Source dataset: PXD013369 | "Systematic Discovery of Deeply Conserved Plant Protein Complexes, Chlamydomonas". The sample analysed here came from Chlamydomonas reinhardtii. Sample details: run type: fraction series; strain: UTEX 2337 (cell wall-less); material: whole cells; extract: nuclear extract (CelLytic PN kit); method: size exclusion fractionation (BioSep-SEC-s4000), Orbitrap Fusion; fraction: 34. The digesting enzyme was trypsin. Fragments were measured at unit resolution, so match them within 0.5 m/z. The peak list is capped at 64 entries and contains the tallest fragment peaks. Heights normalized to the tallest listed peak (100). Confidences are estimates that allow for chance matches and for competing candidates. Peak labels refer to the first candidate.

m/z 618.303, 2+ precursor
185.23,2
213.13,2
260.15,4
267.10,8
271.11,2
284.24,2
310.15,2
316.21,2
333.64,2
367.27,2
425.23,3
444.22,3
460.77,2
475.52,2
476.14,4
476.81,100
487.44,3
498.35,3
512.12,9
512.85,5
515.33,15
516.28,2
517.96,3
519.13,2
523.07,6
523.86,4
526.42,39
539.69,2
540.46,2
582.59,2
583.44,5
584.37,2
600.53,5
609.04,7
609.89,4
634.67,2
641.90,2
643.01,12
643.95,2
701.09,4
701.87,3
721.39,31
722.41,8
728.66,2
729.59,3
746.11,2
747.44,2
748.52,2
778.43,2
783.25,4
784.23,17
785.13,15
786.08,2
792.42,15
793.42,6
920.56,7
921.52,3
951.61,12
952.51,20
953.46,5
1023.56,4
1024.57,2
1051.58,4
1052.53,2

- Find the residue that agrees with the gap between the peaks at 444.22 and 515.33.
  The step is 71.11; alanine (A) has residue mass 71.04 and matches it.

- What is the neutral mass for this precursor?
  The m/z less the proton mass (1.00728), all multiplied by 2, is 1234.591 Da.

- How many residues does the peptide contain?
  A total of 11 residues.

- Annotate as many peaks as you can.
  310.15	y2 +YK
425.23	y3 +D
721.39	y6 +PAQ
792.42	y7 +A
920.56	y8 +Q
460.77	y8^2
1051.58	y9 +M
526.42	y9^2
444.22	b4
515.33	b5 +A
498.35	b5-17
516.28	b5+i
722.41	y6+i
921.52	y8+i
1052.53	y9+i

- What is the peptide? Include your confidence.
  AIMQAPAQDYK [0.99]

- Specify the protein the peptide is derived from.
  Eukaryotic translation initiation factor 3 subunit K (CHLRE_12g515650v5, A8JHW7), residues 63 to 73.

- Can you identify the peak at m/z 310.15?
  At m/z 310.15: y2, corresponding to the last 2 residues (YK), charge 1+.

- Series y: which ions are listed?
  y2, y3, y6, y7, y8 and y9.

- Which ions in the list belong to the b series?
  b4 and b5.